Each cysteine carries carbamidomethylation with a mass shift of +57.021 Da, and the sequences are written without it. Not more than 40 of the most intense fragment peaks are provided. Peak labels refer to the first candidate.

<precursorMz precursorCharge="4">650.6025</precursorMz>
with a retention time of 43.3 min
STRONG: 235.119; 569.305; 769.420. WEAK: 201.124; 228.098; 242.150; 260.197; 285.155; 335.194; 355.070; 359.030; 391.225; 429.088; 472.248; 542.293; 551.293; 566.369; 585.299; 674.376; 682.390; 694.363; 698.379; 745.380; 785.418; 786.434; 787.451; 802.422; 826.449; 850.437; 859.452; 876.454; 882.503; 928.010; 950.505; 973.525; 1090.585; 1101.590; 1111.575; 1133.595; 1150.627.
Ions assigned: y3 +STK at 335.194 | y4 +H at 472.248 | y5 +P at 569.305 | y5 2+ at 285.155 | y6 +I at 682.390 | y7 +S at 769.420 | y8 +L at 882.503 | y11 +DGG at 1111.575 | y19 2+ at 928.010 | b7 at 745.380 | b11 at 1133.595 | b16 2+ at 802.422 | b18 2+ +GG at 859.452 | y5-H2O at 551.293 | b2-H2O at 228.098 | b18-H2O 2+ at 850.437 | b20-H2O 2+ at 950.505 | internal-LS at 201.124 | internal-PH at 235.119 | internal-GAL at 242.150
Peptide matches: {"(carb)-TTTGNKVFGALKGAVDGGLSIPHSTK": 0.40}

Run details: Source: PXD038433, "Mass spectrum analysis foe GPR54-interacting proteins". Species sampled: Mus musculus. The sample: strain: RAW264.7; material: macrophage cell line whole-cell lysate; time: 20 minutes; extract: anti-Gpr54 immunoprecipitation, on-bead tryptic digest. Proteolysis was carried out with trypsin. The measurements used Q Exactive as the mass spectrometer and HCD for fragmentation.